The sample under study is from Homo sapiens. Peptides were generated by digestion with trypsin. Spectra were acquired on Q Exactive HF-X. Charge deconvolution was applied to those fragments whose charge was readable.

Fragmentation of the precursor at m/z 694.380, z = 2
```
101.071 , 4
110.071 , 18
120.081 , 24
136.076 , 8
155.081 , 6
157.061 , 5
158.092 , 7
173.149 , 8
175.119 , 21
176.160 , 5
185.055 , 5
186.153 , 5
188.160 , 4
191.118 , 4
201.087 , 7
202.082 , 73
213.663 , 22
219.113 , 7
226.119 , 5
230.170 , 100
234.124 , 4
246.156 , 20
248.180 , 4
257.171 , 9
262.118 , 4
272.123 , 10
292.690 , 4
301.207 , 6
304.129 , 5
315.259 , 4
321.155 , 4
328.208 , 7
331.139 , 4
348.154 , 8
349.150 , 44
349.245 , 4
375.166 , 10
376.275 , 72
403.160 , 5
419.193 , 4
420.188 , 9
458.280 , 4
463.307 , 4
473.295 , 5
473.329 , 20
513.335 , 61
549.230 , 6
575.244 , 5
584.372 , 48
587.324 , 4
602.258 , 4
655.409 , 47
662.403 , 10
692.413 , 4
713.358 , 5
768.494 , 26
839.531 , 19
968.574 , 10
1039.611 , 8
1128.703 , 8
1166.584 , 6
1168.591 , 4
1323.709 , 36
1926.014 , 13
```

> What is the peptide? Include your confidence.
SNFAEALAAHK[+229.1629]
Confidence: very strong, 99%

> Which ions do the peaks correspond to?
110.071 imm. H; 120.081 imm. F; 185.055 b2-NH3; 191.118 internal FA-CO; 201.087 internal AE; 202.082 b2; 219.113 internal FA; 230.170 cleaved tag; 234.124 internal NF-CO; 262.118 internal NF; 272.123 internal AEA; 321.155 a3; 331.139 b3-H2O; 348.154 internal FAE; 349.150 b3; 376.275 y1; 403.160 b4-NH3; 419.193 internal FAEA; 420.188 b4; 513.335 y2; 549.230 b5; 584.372 y3; 602.258 b6-H2O; 655.409 y4; 768.494 y5; 839.531 y6; 968.574 y7; 1039.611 y8

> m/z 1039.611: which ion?
The ion y8 accounts for m/z 1039.611: the last 8 residues (AEALAAHK), charge 1+.

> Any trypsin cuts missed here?
There are none.

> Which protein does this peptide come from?
Protein disulfide-isomerase (P4HB, P07237), residues 32 to 42.

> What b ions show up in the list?
b2, b3, b4 and b5.